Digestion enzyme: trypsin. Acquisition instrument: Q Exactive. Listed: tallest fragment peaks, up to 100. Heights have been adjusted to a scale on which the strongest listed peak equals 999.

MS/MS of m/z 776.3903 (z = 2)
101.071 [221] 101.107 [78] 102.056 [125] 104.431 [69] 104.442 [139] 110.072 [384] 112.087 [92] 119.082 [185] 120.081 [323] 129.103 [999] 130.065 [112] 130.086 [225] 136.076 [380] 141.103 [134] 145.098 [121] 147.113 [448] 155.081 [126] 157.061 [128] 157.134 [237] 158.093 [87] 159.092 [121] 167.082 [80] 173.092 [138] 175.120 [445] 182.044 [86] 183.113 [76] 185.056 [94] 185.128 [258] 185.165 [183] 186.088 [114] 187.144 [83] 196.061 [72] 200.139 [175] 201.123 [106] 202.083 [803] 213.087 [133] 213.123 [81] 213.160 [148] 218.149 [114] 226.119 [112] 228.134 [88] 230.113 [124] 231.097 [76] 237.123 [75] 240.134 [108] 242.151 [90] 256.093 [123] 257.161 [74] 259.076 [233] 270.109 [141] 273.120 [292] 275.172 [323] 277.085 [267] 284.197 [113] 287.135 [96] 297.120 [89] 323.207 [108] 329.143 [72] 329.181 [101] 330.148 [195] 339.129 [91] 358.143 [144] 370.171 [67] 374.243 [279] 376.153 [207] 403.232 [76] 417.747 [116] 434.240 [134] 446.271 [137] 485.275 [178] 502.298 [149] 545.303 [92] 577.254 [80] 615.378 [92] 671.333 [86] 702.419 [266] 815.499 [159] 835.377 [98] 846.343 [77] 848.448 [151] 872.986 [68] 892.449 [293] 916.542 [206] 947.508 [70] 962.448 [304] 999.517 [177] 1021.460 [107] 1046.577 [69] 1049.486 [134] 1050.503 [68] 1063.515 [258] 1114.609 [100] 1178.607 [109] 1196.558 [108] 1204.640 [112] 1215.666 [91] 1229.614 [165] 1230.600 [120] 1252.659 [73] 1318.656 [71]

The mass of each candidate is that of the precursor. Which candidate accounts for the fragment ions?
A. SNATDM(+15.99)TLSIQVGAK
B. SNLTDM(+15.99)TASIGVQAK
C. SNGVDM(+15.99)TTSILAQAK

A

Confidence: 0.99
Assigned peaks:
147.113: y1
218.149: y2
275.172: y3
374.243: y4
502.298: y5
615.378: y6
702.419: y7
815.499: y8
916.542: y9
1178.607: y11
202.083: b2
273.120: b3
129.103: y1-H2O
130.086: y1-NH3
200.139: y2-H2O
201.123: y2-NH3
257.161: y3-H2O
485.275: y5-NH3
1114.609: y11-CH4SO
1215.666: y12-CH4SO
185.056: b2-NH3
256.093: b3-NH3
228.134: VGA internal
287.135: NAT internal
329.181: SIQ internal
101.071: immonium Q
101.107: immonium K